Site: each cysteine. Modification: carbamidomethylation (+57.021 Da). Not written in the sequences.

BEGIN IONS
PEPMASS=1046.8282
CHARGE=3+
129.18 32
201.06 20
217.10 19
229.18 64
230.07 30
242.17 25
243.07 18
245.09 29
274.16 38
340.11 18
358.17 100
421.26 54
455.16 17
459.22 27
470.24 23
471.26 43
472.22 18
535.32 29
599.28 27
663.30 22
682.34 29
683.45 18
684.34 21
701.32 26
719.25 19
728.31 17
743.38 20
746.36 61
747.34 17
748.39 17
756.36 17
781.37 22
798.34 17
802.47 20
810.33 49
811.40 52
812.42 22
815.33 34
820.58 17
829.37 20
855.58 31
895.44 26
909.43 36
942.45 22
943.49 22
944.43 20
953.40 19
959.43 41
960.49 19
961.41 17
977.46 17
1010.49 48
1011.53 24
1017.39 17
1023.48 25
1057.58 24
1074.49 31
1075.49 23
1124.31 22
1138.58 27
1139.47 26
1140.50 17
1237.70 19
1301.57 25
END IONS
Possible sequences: {"LDELKPFVDNQNSDSANLDNVM[Oxidation]ELM[Oxidation]VR": "98%"}
Calculated mass: 3137.4645 Da
Protein match: glutamate synthase (ferredoxin) (Tery_0466, Q119A1)
Position in protein: 283-309
Species: Trichodesmium erythraeum
Measured neutral mass: 3137.463 Da
Order not fixed by the main ion series: L1-D2, P6-V8, N10-L18, E23-L24, V26-R27
Explained peaks:
ion	m/z
y2	274.16
y3	421.26
y5	663.30
y6	810.33
y7	909.43
y8	1023.48
y9	1138.58
b2	229.18
b3	358.17
b4	471.26
b5	599.28
b8	942.45
b9	1057.58
a2	201.06
b4 13C	472.22

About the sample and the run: The material is from Trichodesmium erythraeum IMS101. Conditions of this sample: strain: IMS101. The enzyme used for digestion was trypsin. What were the spectra measured on? Orbitrap Fusion. MS2 resolution: low (0.5 m/z tolerance).